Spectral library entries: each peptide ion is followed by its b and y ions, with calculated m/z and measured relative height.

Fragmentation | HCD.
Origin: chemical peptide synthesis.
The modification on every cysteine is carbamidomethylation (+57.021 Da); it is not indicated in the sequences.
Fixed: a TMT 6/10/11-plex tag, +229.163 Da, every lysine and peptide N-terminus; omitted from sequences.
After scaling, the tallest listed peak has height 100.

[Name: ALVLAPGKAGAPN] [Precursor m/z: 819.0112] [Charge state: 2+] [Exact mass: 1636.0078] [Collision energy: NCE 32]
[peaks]
(230.114) 10 <y2>
(301.207) 26 <b1>
(414.291) 33 <b2>
(470.774) 7 <y8++>
(513.360) 50 <b3>
(604.910) 15 <b8++>
(626.444) 57 <b4>
(640.429) 13 <b9++>
(668.939) 17 <b10++>
(697.481) 66 <b5>
(704.458) 100 <b11++>
(786.467) 26 <y6>
(940.541) 71 <y8>
(1011.578) 17 <y9>
(1124.662) 15 <y10>
$$$$

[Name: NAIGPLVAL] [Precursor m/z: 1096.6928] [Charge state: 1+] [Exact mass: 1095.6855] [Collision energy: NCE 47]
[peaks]
(344.213) 100 <b1>
(415.250) 47 <b2>
(528.334) 8 <b3>
(585.356) 8 <b4>
$$$$

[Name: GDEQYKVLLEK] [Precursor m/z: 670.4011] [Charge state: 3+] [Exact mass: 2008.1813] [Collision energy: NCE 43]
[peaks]
(287.192) 13 <b1>
(376.276) 85 <y1>
(402.219) 100 <b2>
(505.318) 44 <y2>
(531.261) 41 <b3>
(590.324) 70 <b6++>
(594.410) 6 <y6++>
(618.402) 41 <y3>
(639.858) 36 <b7++>
(659.320) 49 <b4>
(675.942) 5 <y7++>
(696.400) 22 <b8++>
(731.486) 37 <y4>
(739.971) 2 <y8++>
(752.942) 7 <b9++>
(804.492) 5 <y9++>
(817.464) 6 <b10++>
(822.383) 22 <b5>
(830.555) 23 <y5>
(1179.641) 4 <b6>
$$$$

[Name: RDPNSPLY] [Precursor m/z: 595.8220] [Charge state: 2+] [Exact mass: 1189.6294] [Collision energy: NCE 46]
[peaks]
(182.081) 39 <y1>
(295.165) 18 <y2>
(356.701) 52 <b4++>
(386.271) 60 <b1>
(392.218) 13 <y3>
(400.217) 37 <b5++>
(448.743) 41 <b6++>
(501.298) 100 <b2>
(598.351) 20 <b3>
(712.394) 47 <b4>
(799.426) 11 <b5>
$$$$

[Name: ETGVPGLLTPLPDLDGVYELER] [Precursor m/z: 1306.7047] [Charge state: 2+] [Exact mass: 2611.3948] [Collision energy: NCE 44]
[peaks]
(175.119) 24 <y1>
(304.162) 3 <y2>
(359.213) 30 <b1>
(417.246) 13 <y3>
(460.260) 22 <b2>
(517.282) 100 <b3>
(546.288) 4 <y4>
(616.350) 49 <b4>
(709.352) 4 <y5>
(713.403) 2 <b5>
(770.425) 12 <b6>
(865.441) 77 <y7>
(883.509) 11 <b7>
(980.468) 3 <y8>
(996.593) 4 <b8>
(1093.552) 24 <y9>
(1097.640) 2 <b9>
(1305.632) 7 <y11>
(1515.769) 7 <y13>
$$$$

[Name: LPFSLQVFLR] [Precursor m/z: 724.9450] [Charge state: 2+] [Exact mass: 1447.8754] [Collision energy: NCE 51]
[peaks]
(175.119) 100 <y1>
(288.203) 12 <y2>
(343.254) 95 <b1>
(435.271) 13 <y3>
(440.307) 9 <b2>
(534.340) 11 <y4>
(587.375) 27 <b3>
(662.398) 4 <y5>
(674.407) 51 <b4>
(775.482) 4 <y6>
(787.492) 11 <b5>
(862.515) 6 <y7>
(915.550) 7 <b6>
(1009.583) 5 <y8>
(1106.636) 6 <y9>
$$$$

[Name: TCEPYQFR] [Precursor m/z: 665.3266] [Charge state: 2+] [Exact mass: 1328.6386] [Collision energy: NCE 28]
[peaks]
(175.119) 50 <y1>
(322.187) 7 <y2>
(331.218) 19 <b1>
(450.246) 4 <y3>
(491.249) 12 <b2>
(620.291) 100 <b3>
(710.362) 69 <y5>
(717.344) 6 <b4>
(839.405) 5 <y6>
(880.407) 25 <b5>
(999.435) 19 <y7>
(1008.466) 24 <b6>
(1155.534) 9 <b7>
$$$$

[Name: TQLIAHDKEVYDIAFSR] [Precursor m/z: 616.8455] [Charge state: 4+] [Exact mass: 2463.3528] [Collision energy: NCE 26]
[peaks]
(175.119) 9 <y1>
(409.219) 7 <y3>
(447.274) 14 <b6++>
(455.947) 22 <b8+++>
(459.276) 16 <b2>
(480.257) 17 <y4>
(498.961) 54 <b9+++>
(504.787) 18 <b7++>
(531.984) 100 <b10+++>
(570.300) 42 <y12+++>
(572.361) 35 <b3>
(586.338) 31 <b11+++>
(593.341) 28 <y5>
(593.979) 16 <y13+++>
(624.680) 62 <b12+++>
(662.375) 27 <b13+++>
(685.445) 18 <b4>
(686.054) 11 <b14+++>
(708.367) 18 <y6>
(728.904) 13 <y10++>
(756.482) 30 <b5>
(786.417) 33 <y11++>
(797.472) 11 <b10++>
(854.946) 33 <y12++>
(871.431) 31 <y7>
(890.465) 33 <y13++>
(970.499) 7 <y8>
$$$$